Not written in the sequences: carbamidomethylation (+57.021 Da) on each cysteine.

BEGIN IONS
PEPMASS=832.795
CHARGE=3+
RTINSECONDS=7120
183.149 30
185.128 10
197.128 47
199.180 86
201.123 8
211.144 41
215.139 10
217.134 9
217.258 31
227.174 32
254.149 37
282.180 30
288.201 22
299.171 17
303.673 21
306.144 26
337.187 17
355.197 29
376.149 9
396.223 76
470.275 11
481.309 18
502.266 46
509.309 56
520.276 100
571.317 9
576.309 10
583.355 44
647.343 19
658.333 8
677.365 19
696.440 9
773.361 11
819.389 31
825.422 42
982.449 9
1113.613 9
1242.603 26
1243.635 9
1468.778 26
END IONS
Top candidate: IISGSEADIKVGNALPLANIPVGTF [0.90]
Mods: none; Formula: C113H186N28O35; Calculated monoisotopic mass: 2495.3635 Da; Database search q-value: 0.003; Protein: Large ribosomal subunit protein uL2 (rplB, A0AAX1K108); Neutral mass: 2495.363 Da
Labelled peaks: {"520.276": "y5", "227.174": "b2", "658.333": "b7", "773.361": "b8", "1113.613": "b11", "1468.778": "b15", "306.144": "y3-H2O", "502.266": "y5-H2O", "199.180": "a2", "254.149": "PVG internal", "282.180": "ALP internal", "299.171": "NAL internal", "355.197": "PVGT internal", "396.223": "NALP internal", "509.309": "PLANI internal"}

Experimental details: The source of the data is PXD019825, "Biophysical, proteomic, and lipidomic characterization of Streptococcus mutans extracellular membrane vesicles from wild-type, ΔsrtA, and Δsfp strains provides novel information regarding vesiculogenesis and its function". Sample species: Streptococcus mutans serotype C. Digested with trypsin. Mass spectrometer used: Q Exactive HF.